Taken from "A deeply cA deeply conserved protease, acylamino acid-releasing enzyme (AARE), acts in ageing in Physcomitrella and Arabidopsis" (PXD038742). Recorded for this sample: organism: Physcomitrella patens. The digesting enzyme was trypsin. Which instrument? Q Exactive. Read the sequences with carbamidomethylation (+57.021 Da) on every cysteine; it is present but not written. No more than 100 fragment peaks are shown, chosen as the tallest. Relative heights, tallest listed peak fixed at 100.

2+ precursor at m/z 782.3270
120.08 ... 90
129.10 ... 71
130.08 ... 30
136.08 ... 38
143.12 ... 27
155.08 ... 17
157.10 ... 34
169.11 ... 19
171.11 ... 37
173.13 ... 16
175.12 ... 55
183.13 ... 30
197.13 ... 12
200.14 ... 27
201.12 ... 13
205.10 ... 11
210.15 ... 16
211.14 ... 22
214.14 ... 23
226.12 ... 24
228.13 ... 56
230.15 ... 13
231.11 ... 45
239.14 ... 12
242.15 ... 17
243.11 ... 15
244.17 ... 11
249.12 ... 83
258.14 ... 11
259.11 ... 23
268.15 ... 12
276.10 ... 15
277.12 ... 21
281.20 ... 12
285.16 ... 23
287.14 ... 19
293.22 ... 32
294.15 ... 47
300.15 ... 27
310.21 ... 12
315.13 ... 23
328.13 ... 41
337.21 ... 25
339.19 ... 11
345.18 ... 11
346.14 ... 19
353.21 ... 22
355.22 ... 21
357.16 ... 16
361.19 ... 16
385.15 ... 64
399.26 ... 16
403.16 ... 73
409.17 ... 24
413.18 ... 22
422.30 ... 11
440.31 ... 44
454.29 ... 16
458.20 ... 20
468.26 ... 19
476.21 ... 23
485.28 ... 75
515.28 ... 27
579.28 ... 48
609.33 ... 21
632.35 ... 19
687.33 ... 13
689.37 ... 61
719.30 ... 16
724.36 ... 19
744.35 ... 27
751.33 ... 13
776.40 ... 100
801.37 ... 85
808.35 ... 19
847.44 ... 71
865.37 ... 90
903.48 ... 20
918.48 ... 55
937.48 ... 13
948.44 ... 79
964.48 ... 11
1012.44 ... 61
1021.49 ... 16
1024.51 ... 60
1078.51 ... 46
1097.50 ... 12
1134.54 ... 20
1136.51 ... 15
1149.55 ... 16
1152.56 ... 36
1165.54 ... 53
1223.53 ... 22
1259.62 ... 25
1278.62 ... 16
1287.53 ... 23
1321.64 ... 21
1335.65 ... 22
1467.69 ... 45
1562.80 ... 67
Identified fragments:
ion	m/z
y2	294.15
y3	409.17
y5	579.28
y7	751.33
y8	808.35
y9	865.37
y10	1012.44
y13	1287.53
b2	277.12
y1-H2O	129.10
y1-NH3	130.08
y2-CH4SO	230.15
y3-CH4SO	345.18
y5-CH4SO	515.28
y7-CH4SO	687.33
y8-CH4SO	744.35
y9-CH4SO	801.37
y10-CH4SO	948.44
y12-CH4SO	1136.51
y13-CH4SO	1223.53
b2-H2O	259.11
b3-H2O	346.14
b4-H2O	403.16
a2	249.12
SGM internal	276.10
immonium F	120.08
Possible peptides:
1) EFSGMFGGGDGLDM[Oxidation]K [99%]
PTMs: oxidation on M14 | Mass error: +0.8 ppm | Share of listed intensity explained: 34% | Residues the ladder does not order: E1-F2, S3-M5, G9-D10, G11-L12, M14-K15